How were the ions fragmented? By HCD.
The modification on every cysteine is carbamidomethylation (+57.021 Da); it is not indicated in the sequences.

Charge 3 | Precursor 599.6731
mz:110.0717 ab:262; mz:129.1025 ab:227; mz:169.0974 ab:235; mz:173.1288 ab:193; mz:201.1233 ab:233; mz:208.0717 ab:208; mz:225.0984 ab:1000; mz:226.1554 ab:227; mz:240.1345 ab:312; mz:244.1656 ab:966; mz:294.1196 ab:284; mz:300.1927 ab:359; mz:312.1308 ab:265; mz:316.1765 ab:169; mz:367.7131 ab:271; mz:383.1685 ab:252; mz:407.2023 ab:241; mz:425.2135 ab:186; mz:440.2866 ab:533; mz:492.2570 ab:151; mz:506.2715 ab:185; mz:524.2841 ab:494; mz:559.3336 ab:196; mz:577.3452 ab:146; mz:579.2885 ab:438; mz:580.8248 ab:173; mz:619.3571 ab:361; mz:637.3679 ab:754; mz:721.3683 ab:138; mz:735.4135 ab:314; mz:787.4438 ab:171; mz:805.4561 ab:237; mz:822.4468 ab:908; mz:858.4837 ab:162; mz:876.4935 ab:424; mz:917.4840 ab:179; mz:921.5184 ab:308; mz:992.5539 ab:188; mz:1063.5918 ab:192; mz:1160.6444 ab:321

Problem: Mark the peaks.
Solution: 244.1656 [y2 +PK], 440.2866 [y4 +PV], 577.3452 [y5 +H], 735.4135 [y7 +SA], 822.4468 [y8 +S], 921.5184 [y9 +V], 992.5539 [y10 +A], 1063.5918 [y11 +A], 1160.6444 [y12 +P], 580.8248 [y12++], 225.0984 [b2 +SH], 312.1308 [b3 +S], 425.2135 [b4 +I], 524.2841 [b5 +V], 637.3679 [b6 +L], 367.7131 [b7++ +P], 805.4561 [b8 +A], 876.4935 [b9 +A], 129.1025 [y1-H2O], 226.1554 [y2-H2O], 294.1196 [b3-H2O], 407.2023 [b4-H2O], 506.2715 [b5-H2O], 619.3571 [b6-H2O], 787.4438 [b8-H2O], 858.4837 [b9-H2O], 169.0974 [internal-PA], 173.1288 [internal-SI-CO], 201.1233 [internal-SI], 240.1345 [internal-PAA], 300.1927 [internal-SIV], 383.1685 [internal-SSAH], 110.0717 [Imm-H]

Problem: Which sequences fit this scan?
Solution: SHSIVLPAAVSSAHPVPK (prob. 99%)

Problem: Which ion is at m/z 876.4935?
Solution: The peak at m/z 876.4935 comes from b9, that is, the first 9 residues (SHSIVLPAA), charge 1+.